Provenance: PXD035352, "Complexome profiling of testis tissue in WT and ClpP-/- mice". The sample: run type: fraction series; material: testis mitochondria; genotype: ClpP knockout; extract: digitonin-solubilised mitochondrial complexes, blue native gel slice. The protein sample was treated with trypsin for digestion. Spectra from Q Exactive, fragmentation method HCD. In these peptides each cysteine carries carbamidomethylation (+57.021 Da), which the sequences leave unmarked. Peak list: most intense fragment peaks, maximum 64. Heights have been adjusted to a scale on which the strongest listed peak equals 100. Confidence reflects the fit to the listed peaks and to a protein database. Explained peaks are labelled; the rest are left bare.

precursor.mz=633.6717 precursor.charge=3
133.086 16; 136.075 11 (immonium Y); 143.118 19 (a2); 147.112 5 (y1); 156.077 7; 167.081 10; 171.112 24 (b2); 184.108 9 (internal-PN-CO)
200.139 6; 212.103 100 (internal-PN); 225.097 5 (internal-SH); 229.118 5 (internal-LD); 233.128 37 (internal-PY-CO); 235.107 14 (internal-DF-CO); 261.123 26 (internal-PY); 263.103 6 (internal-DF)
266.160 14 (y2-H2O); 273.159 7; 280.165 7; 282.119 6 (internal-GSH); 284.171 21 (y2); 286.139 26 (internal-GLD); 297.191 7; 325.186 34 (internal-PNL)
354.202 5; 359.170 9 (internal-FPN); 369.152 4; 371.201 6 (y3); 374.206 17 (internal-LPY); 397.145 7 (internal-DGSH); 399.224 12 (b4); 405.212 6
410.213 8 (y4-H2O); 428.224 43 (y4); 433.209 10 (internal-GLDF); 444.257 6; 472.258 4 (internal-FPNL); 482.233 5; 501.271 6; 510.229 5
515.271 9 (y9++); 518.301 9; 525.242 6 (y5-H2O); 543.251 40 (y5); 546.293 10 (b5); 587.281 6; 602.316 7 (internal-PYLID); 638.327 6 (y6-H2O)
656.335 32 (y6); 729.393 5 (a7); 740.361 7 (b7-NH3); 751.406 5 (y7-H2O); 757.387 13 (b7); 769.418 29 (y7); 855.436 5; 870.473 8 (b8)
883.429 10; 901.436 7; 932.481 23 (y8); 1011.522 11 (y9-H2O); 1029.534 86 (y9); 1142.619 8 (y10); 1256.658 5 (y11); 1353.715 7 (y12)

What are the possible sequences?
LGLDFPNLPYLIDGSHK
Certainty: 0.99